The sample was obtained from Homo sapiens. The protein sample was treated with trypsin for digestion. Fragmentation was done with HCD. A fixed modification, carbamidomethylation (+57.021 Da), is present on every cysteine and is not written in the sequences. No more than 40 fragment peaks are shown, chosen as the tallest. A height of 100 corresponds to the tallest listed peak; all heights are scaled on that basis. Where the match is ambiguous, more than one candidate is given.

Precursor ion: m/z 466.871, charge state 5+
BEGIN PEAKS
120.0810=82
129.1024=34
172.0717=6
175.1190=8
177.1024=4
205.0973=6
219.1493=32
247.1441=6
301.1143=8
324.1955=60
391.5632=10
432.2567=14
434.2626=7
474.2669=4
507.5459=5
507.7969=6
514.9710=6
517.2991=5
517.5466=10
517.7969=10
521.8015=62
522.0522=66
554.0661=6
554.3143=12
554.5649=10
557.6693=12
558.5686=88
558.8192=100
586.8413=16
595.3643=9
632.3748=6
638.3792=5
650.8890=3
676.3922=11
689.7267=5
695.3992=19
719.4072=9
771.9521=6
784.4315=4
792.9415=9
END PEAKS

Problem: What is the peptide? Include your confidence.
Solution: VFGNEIKLEKPKGKDSKKER
Est. probability: 99%
Lower-ranked matches: none

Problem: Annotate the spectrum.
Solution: 120.0810 = imm. F, 324.1955 = y(5)(2+), 219.1493 = a(2), 695.3992 = y(18)(3+), 586.8413 = y(10)(2+), 432.2567 = y(3), 557.6693 = y(14)(3+), 676.3922 = b(18)(3+), 391.5632 = y(10)(3+), 719.4072 = b(19)(3+), 595.3643 = y(15)(3+), 175.1190 = y(1), 301.1143 = GNE internal, 434.2626 = y(11)(3+), 205.0973 = FG internal, 247.1441 = b(2), 514.9710 = y(13)(3+), 771.9521 = y(13)(2+), 172.0717 = GN internal, 638.3792 = y(16)(3+), 474.2669 = y(8)(2+), 177.1024 = FG-CO internal, 650.8890 = y(11)(2+)

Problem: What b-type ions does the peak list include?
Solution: b2, b18 and b19.